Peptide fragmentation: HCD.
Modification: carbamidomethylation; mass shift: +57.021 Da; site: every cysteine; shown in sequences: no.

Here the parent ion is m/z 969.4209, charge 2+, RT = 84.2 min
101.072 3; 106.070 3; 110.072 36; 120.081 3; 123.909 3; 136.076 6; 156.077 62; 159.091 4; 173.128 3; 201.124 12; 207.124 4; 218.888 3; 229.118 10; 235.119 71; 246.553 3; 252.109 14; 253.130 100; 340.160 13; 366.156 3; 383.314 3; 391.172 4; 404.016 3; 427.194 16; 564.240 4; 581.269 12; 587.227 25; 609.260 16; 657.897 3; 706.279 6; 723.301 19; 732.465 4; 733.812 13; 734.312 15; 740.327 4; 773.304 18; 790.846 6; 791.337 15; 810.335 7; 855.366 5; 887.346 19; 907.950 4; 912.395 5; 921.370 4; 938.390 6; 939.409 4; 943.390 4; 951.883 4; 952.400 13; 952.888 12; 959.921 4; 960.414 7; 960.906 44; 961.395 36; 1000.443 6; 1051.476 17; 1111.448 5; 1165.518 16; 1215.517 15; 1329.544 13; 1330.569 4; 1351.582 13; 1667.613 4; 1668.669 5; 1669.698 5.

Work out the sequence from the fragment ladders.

With m/z 969.4209 and charge 2+, the precursor has a neutral mass of 1936.827 Da.

Start at 19.018 (water plus a proton) and follow the y series from the C-terminus:
y1 156.077: +137.059 = H
y2 253.130: +97.053 = P
y3 340.160: +87.030 = S
y4 427.194: +87.034 = S
y5 587.227: +160.033 = C(+57.02)
y6 773.304: +186.077 = W
y7 887.346: +114.042 = N
y8 1000.443: +113.097 = L/I
y10 1215.517: +215.074 = a gap consistent with N + T, or Q + S
y11 1329.544: +114.027 = N
MH+ minus the last y ion: 608.29 = a gap of unknown composition

b ions: N-terminus first, starting mass one proton (1.007):
b2 229.118: +228.111 = a gap consistent with D + L/I, or E + V, or M + P
b? 609.260: +380.142 = a gap of unknown composition
b? 723.301: +114.041 = N
b? 810.335: +87.034 = S
b? 938.390: +128.055 = Q
b? 1051.476: +113.086 = L/I
b? 1165.518: +114.042 = N
b? 1351.582: +186.064 = W

Sequence with mass gaps: [gap 228.111][gap 380.142]NSQLNWCSSPH. Read L as L or I.

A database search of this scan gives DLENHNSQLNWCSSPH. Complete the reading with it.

- DL: calculated 228.111, observed 228.111
- ENH: calculated 380.144, observed 380.142
Its calculated mass is 1936.812 Da, and the precursor gives 1936.827.

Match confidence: high
Peak annotations:
- 156.077: y1
- 253.130: y2
- 340.160: y3
- 427.194: y4
- 587.227: y5
- 773.304: y6
- 887.346: y7
- 1000.443: y8
- 1215.517: y10
- 1329.544: y11
- 733.812: y12++
- 790.846: y13++
- 855.366: y14++
- 229.118: b2
- 609.260: b5
- 723.301: b6
- 810.335: b7
- 938.390: b8
- 1051.476: b9
- 1165.518: b10
- 1351.582: b11
- 235.119: y2-H2O
- 1111.448: y9-NH3
- 706.279: b6-NH3
- 921.370: b8-NH3
- 791.337: b13-NH3++
- 1668.669: b14-NH3
- 201.124: a2
- 581.269: a5
- 960.414: precursor-H2O++
- 960.906: precursor-NH3++
- 252.109: int(NH)
- 101.072: imm Q
- 110.072: imm H
- 159.091: imm W
- 734.312: y12++ isotope